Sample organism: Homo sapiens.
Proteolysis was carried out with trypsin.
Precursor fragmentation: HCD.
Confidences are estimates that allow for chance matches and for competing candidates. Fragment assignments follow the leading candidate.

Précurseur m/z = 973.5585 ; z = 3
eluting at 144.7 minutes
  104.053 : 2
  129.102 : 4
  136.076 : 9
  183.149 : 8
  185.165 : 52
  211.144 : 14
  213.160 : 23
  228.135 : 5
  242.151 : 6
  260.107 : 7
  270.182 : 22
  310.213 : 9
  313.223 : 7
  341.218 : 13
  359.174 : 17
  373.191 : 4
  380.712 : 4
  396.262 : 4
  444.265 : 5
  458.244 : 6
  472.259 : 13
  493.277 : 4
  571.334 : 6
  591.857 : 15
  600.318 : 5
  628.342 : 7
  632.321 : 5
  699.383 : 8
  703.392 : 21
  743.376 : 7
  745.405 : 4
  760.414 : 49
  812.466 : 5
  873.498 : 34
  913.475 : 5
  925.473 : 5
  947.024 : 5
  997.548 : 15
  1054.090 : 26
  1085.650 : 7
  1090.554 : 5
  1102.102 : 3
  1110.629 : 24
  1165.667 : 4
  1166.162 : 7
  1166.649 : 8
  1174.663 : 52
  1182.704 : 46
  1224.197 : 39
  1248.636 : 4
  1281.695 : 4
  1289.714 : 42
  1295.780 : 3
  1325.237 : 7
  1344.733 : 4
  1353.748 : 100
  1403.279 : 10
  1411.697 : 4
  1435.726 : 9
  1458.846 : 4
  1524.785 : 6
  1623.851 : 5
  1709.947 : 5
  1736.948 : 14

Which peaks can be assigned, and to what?
703.392 = y6; 760.414 = y7 +G; 380.712 = y7^2; 873.498 = y8 +L; 1085.650 = y10 +LV; 1182.704 = y11 +P; 591.857 = y11^2; 1295.780 = y12 +L; 1458.846 = y13 +Y; 947.024 = y16^2 +YRD; 997.548 = y17^2 +T; 1054.090 = y18^2 +I; 1110.629 = y19^2 +I; 1174.663 = y20^2 +Q; 1224.197 = y21^2 +V; 1289.714 = y22^2 +M; 1325.237 = y23^2 +A; 1353.748 = y24^2 +G; 1403.279 = y25^2 +V; 213.160 = b2 +IV; 270.182 = b3 +G; 341.218 = b4 +A; 472.259 = b5 +M; 699.383 = b7 +VQ; 812.466 = b8 +I; 1623.851 = b14; 1736.948 = b15 +L; 129.102 = y1-H2O; 1165.667 = y11-NH3; 1344.733 = y24-H2O^2; 185.165 = a2; 313.223 = a4; 444.265 = a5; 183.149 = internal LP-CO; 211.144 = internal LP; 228.135 = internal VQ; 242.151 = internal QI; 260.107 = internal GAM; 310.213 = internal PLV; 359.174 = internal MVQ; 104.053 = imm. M; 136.076 = imm. Y

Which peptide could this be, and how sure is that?
1) IVGAMVQIITYRDYLPLVLGPTAMRK (90%)